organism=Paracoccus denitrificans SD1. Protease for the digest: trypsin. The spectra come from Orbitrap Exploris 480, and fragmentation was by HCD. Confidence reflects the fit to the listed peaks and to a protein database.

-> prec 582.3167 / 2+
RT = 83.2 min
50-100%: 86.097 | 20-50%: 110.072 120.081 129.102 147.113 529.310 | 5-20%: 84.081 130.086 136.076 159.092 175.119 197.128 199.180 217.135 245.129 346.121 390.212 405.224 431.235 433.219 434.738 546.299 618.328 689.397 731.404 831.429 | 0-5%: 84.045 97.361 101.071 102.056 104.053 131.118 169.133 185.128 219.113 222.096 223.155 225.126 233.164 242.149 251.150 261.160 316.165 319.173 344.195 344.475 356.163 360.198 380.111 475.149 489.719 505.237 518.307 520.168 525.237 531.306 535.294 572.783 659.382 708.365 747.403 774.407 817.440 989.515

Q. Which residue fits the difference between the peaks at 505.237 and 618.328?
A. Observed difference: 113.091. Matching residue: leucine or isoleucine (L/I). Residue mass: 113.084.

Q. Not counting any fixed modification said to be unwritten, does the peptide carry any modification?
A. Yes, namely cyclisation to pyroglutamate on the N-terminus.

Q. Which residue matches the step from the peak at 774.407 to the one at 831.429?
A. Observed 57.022, residue mass 57.021, matched to glycine (G).

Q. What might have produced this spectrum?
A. (-17.03)-QLAHLIDGWK
Match probability: 0.90

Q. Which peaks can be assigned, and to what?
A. 84.045 a1, 84.081 imm. K-17, 86.097 imm. L/I, 101.071 imm. Q, 110.072 imm. H, 129.102 y1-18, 130.086 y1-17, 147.113 y1, 159.092 imm. W, 185.128 int(LA), 197.128 a2, 223.155 int(HL-28), 225.126 b2, 251.150 int(HL), 316.165 y2-17, 390.212 y3, 405.224 a4, 433.219 b4, 434.738 y7^2, 505.237 y4, 518.307 a5, 546.299 b5, 618.328 y5, 659.382 b6, 731.404 y6, 774.407 b7, 831.429 b8